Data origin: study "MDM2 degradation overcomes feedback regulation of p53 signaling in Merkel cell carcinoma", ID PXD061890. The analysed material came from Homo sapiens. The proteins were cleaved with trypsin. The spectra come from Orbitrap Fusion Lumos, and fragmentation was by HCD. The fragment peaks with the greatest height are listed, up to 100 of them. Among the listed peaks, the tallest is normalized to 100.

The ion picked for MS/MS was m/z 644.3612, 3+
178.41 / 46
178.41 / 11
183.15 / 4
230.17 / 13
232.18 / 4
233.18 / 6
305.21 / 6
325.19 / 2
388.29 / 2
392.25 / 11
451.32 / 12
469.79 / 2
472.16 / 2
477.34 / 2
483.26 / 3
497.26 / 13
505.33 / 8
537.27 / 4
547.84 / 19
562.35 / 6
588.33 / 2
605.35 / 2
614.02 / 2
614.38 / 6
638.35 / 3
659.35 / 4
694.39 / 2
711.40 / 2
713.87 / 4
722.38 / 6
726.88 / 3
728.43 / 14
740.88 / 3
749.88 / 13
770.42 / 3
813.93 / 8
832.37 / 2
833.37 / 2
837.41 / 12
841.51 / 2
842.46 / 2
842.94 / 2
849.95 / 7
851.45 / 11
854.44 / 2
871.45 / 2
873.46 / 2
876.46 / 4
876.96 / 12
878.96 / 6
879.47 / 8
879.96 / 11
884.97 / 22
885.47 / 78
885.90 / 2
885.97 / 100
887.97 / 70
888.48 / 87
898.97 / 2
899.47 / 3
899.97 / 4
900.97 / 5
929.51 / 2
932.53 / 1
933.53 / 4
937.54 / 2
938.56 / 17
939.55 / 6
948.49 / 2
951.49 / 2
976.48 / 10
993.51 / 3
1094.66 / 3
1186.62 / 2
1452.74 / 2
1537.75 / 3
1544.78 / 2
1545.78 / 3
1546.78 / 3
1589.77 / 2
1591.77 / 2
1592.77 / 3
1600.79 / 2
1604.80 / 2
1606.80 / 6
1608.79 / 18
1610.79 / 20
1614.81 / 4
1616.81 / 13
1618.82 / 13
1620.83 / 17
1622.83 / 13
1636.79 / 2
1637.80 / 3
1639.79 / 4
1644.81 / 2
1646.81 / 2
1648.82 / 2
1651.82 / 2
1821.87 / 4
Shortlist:
1) [+304.2071]-SLGC[+57.0215]DRPINYK[+304.2071] 0.99
Calculated monoisotopic mass: 1930.0592 Da; Mass error: +1.3 ppm; Cleavages seen: 10 of 10; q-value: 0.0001; Observed mass: 1930.062 Da; Residues whose order the peaks leave open: none
What each peak is: 451.32 y1+, 614.38 y2+, 728.43 y3+, 841.51 y4+, 938.56 y5+, 469.79 y5++, 1094.66 y6+, 547.84 y6++, 605.35 y7++, 713.87 y9++, 770.42 y10++, 392.25 b1+, 505.33 b2+, 562.35 b3+, 722.38 b4+, 837.41 b5+, 993.51 b6+, 497.26 b6++, 659.35 b9++, 740.88 b10++, 711.40 y3-NH3+, 976.48 b6-NH3+, 537.27 b7-NH3++, 1186.62 b8-NH3+, 477.34 a2+, 694.39 a4+, 638.35 precursor-H2O+++, 305.21 intact tag